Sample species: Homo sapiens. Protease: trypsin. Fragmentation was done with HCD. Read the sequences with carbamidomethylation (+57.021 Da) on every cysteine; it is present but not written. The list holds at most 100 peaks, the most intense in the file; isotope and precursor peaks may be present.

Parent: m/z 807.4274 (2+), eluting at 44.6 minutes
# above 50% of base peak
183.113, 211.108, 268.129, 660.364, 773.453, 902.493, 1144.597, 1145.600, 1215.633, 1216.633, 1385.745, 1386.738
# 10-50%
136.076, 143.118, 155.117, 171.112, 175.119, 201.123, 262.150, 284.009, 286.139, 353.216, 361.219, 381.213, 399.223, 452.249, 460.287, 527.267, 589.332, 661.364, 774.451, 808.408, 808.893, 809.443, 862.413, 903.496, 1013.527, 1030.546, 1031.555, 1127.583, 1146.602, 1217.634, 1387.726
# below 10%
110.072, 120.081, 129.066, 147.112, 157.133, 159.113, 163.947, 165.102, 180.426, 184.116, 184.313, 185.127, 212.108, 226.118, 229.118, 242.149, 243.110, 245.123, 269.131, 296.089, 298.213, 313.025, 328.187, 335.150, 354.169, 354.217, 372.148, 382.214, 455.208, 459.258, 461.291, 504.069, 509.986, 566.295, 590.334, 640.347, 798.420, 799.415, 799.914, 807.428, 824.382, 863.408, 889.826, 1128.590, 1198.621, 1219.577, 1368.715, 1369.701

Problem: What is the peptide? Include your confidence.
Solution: (ac)-SVGLANQELAEVVSR [secure]

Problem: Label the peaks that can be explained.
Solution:
m/z 175.119: y(1)
m/z 262.150: y(2)
m/z 361.219: y(3)
m/z 460.287: y(4)
m/z 589.332: y(5)
m/z 660.364: y(6)
m/z 773.453: y(7)
m/z 902.493: y(8)
m/z 1030.546: y(9)
m/z 1144.597: y(10)
m/z 1215.633: y(11)
m/z 1385.745: y(13)
m/z 229.118: b(2)
m/z 286.139: b(3)
m/z 399.223: b(4)
m/z 245.123: y(2)-NH3
m/z 1013.527: y(9)-NH3
m/z 1368.715: y(13)-NH3
m/z 211.108: b(2)-H2O
m/z 268.129: b(3)-H2O
m/z 381.213: b(4)-H2O
m/z 452.249: b(5)-H2O
m/z 566.295: b(6)-H2O
m/z 824.382: b(8)-NH3
m/z 201.123: a(2)
m/z 798.420: precursor-H2O²⁺
m/z 807.428: precursor²⁺
m/z 143.118: GL-CO internal
m/z 157.133: LA-CO internal
m/z 171.112: GL internal
m/z 185.127: LA internal
m/z 242.149: GLA internal
m/z 243.110: NQ internal
m/z 328.187: EVV internal
m/z 372.148: NQE internal
m/z 212.108: b(2)-H2O 13C
m/z 269.131: b(3)-H2O 13C
m/z 382.214: b(4)-H2O 13C
m/z 461.291: y(4) 13C
m/z 590.334: y(5) 13C
m/z 661.364: y(6) 13C
m/z 774.451: y(7) 13C
m/z 903.496: y(8) 13C
m/z 1031.555: y(9) 13C
m/z 1145.600: y(10) 13C
m/z 1146.602: y(10) 13C2
m/z 1216.633: y(11) 13C
m/z 1217.634: y(11) 13C2
m/z 1386.738: y(13) 13C

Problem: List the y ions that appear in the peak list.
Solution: y1, y2, y3, y4, y5, y6, y7, y8, y9, y10, y11 and y13.

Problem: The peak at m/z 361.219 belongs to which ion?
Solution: Assignment for m/z 361.219: y(3), i.e. the last 3 residues (VSR), charge 1+.

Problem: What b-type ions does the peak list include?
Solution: b2, b3 and b4.